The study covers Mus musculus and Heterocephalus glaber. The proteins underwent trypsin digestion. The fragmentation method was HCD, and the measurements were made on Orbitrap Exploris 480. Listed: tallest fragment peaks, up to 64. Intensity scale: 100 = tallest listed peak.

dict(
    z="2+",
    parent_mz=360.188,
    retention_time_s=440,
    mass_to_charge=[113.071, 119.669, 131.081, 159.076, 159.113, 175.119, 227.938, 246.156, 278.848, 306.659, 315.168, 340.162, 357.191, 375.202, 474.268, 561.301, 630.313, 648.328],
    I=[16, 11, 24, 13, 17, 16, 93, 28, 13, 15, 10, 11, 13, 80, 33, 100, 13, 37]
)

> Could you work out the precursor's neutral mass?
The expression (m/z − 1.00728) × 2 evaluates to 718.361 Da.

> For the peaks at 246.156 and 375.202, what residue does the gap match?
The step is 129.046; glutamate (E) has residue mass 129.043 and matches it.

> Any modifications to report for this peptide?
No, none.

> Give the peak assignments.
{"175.119": "y1 +R", "246.156": "y2 +A", "375.202": "y3 +E", "474.268": "y4 +V", "561.301": "y5 +S", "648.328": "y6 +S", "159.076": "b2 +AS", "357.191": "y3-18", "630.313": "y6-18", "131.081": "a2"}

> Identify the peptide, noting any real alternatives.
ASSVEAR (99%)

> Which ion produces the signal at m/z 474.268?
For m/z 474.268, the assignment is y4: the last 4 residues (VEAR), charge 1+.

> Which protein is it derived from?
Endoplasmic reticulum resident protein 29 (ERP29, A0A0P6J356, Heterocephalus glaber), residues 171 to 177.

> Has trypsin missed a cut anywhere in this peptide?
Zero.

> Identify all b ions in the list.
b2.